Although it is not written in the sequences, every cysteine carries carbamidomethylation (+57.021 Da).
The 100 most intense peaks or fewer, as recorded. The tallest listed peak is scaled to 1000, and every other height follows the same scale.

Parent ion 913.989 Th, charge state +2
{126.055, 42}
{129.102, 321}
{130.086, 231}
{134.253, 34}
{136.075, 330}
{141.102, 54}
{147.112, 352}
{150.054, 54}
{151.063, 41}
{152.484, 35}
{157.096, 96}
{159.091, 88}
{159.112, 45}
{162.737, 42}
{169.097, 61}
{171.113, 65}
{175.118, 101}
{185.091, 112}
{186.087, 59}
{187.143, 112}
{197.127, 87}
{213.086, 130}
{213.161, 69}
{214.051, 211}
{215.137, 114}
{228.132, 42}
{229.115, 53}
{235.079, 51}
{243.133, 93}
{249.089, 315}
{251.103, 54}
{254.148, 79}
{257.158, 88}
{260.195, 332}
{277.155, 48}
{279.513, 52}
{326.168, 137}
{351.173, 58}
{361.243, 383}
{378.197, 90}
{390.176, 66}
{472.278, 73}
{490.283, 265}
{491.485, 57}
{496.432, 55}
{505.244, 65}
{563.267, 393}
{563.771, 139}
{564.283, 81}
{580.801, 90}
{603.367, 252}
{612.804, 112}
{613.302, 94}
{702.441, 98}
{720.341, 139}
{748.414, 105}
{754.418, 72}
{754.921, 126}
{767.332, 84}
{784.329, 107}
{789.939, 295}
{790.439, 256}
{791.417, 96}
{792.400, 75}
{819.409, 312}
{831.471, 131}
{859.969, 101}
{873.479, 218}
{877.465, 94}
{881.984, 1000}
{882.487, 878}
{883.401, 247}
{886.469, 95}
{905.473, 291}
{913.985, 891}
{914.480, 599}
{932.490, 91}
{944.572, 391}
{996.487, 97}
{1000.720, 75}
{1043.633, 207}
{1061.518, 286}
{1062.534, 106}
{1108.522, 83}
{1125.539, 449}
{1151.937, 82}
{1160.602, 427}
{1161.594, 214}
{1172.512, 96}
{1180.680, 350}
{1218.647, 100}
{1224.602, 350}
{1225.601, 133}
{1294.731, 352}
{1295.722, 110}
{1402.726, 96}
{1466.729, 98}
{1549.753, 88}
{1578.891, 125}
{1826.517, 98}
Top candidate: TM(+15.99)AGGVNHVIEVLETIK
Conf.: very strong
Modified residues: oxidation on M2 | Matched intensity: 74% | Cleavages seen: 13 of 16 | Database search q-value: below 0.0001 | Order not shown by the fragments: T1-M2, G4-V6
Peaks accounted for: y1 147.112, y2 260.195, y3 361.243, y4 490.283, y5 603.367, y6 702.441, y7 831.471, y8 944.572, y9 1043.633, y10 1180.680, y11 1294.731, y14^2 754.418, y15 1578.891, y15^2 789.939, b2 249.089, b8 784.329, b9 883.401, b10 996.487, b11 1125.539, b11^2 563.267, b12 1224.602, b12^2 612.804, b14 1466.729, y1-H2O 129.102, y1-NH3 130.086, y4-H2O 472.278, b2-CH4SO 185.091, b8-CH4SO 720.341, b9-CH4SO 819.409, b10-CH4SO 932.490, b11-NH3 1108.522, b12-CH4SO 1160.602, b14-CH4SO 1402.726, b15-H2O 1549.753, p-CH4SO^2 881.984, p-NH3^2 905.473, p^2 913.985, int(GV) 157.096, int(AGG) 186.087, int(TI-CO) 187.143, int(TI-H2O) 197.127, int(VI) 213.161, int(TI) 215.137, int(EV) 229.115, int(IE) 243.133, b11^2 isotope 563.771, b12^2 isotope 613.302, y14^2 isotope 754.921, y15^2 isotope 790.439, p-CH4SO^2 isotope 882.487, p^2 isotope 914.480, b12 isotope 1225.601

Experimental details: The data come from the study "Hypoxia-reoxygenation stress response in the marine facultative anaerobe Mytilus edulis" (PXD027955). The sample was prepared from Mytilus edulis. Experimental condition: material: digestive gland mitochondria; extract: phosphoprotein enrichment; treatment: normoxic control. Digestion of the proteins employed trypsin. The instrument was Q Exactive.